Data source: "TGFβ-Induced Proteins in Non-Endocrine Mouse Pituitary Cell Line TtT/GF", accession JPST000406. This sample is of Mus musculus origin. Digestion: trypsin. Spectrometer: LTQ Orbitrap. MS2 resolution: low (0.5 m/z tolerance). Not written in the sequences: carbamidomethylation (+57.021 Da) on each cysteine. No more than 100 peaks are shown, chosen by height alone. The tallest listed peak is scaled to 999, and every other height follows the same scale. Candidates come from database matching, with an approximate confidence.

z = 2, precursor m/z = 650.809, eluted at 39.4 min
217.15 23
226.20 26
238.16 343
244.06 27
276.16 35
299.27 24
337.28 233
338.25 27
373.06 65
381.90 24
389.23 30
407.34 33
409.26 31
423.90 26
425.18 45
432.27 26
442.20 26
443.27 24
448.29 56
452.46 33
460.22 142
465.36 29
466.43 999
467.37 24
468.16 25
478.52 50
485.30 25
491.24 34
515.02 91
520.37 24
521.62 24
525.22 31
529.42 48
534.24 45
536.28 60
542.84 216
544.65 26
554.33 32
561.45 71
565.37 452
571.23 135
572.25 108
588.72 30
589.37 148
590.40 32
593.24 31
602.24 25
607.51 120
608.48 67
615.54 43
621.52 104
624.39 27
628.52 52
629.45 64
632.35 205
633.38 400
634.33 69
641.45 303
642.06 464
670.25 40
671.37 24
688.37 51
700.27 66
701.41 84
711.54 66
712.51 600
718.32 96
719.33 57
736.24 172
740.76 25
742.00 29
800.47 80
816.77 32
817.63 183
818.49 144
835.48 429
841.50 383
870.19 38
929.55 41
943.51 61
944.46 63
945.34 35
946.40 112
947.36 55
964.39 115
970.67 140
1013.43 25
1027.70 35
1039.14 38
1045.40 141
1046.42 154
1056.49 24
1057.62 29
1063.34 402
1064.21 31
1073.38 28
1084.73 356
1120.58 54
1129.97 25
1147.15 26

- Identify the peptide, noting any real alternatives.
  SENEEFVEVGR[Label:13C(6)] (confident)

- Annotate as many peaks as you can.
  238.16: y2; 337.28: y3; 466.43: y4; 565.37: y5; 712.51: y6; 841.50: y7; 970.67: y8; 1084.73: y9; 542.84: y9^2; 607.51: y10^2; 217.15: b2; 460.22: b4; 589.37: b5; 736.24: b6; 835.48: b7; 964.39: b8; 1063.34: b9; 1120.58: b10; 448.29: y4-H2O; 442.20: b4-H2O; 571.23: b5-H2O; 718.32: b6-H2O; 946.40: b8-H2O; 1045.40: b9-H2O; 1046.42: b9-NH3; 432.27: a4; 642.06: precursor-H2O^2; 467.37: y4+i; 590.40: b5+i; 1064.21: b9+i

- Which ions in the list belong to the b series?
  b2, b4, b5, b6, b7, b8, b9 and b10.

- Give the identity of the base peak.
  The signal at m/z 466.43 corresponds to y4, namely the last 4 residues (EVGR), charge 1+.

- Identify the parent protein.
  cAMP-dependent protein kinase type I-alpha regulatory subunit (Prkar1a, Q9DBC7), residues 307 to 317.

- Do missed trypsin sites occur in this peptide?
  Count: 0.